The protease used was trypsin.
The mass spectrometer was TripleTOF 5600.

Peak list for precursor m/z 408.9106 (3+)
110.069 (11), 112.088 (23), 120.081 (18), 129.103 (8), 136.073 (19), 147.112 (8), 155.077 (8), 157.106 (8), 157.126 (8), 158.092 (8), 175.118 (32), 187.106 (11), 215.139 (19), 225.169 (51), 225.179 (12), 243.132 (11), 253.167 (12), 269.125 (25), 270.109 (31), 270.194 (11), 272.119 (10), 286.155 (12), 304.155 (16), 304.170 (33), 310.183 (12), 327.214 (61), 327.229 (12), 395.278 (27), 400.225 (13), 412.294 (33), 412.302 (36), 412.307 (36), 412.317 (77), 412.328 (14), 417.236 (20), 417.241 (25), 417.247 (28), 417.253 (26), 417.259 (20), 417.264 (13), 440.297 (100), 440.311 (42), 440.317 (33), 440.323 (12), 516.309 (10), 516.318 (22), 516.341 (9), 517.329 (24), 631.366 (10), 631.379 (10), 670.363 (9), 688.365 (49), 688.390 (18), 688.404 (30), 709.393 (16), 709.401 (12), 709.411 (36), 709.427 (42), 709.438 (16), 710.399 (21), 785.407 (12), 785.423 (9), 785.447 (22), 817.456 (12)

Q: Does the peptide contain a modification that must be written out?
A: No.

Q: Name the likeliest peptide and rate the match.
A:
  RLGLPGDVIER 0.99

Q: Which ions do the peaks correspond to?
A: b4 440.297 | b3 327.214 | y6 688.365 | a4 412.302 | y1 175.118 | int PGD 270.109 | y3 417.247 | imm R-NH3 112.088 | y4 516.318 | y2 304.155 | y3-NH3 400.225 | y2-H2O 286.155 | y7 785.407 | b2-NH3 253.167 | b7 709.401 | b3-NH3 310.183 | b2 270.194 | y6-H2O 670.363 | y1-H2O 157.106 | y1-NH3 158.092